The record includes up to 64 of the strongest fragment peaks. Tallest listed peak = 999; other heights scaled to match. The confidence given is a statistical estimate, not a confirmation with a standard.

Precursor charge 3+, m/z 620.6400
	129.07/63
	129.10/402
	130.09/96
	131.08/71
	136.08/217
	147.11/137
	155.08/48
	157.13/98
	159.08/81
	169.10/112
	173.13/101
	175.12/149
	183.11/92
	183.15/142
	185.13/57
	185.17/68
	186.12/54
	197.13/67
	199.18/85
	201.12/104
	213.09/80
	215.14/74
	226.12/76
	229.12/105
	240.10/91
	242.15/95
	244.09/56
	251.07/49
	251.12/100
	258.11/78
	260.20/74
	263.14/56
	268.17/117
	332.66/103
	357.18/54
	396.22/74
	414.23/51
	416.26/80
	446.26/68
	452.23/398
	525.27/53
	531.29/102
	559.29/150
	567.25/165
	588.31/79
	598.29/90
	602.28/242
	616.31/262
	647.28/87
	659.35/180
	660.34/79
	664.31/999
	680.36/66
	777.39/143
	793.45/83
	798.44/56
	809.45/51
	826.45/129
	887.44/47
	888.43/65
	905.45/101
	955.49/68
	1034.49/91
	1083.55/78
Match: PAVAGYGPIEQLPDYNR (highly likely)
Modifications: none | Molecular formula: C84H126N22O26 | Calculated mass: 1858.9214 Da | Matched intensity: 56% | Bonds covered: 12 of 16 | Observed mass: 1858.898 Da
Peak assignments:
- 129.07: internal-AG
- 136.08: Y immonium
- 155.08: internal-GP
- 169.10: b2
- 175.12: y1
- 213.09: internal-PD
- 240.10: internal-EQ-H2O
- 242.15: internal-QL
- 258.11: internal-EQ
- 268.17: b3
- 332.66: y5^2
- 396.22: b5
- 452.23: y3
- 531.29: a6
- 559.29: b6
- 567.25: y4
- 588.31: a7
- 598.29: b7-H2O
- 616.31: b7
- 647.28: y5-NH3
- 664.31: y5
- 777.39: y6
- 826.45: b9
- 887.44: y7-H2O
- 888.43: y7-NH3
- 905.45: y7
- 955.49: b10
- 1034.49: y8
- 1083.55: b11

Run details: Species of origin: Homo sapiens. Sample details: material: colon mucosa biopsy (sigmoid); clinical group: ulcerative colitis (non-inflamed tissue); method: nanoLC C18, Q Exactive Plus, positive DDA, label-free. For these spectra the fragmentation method was HCD.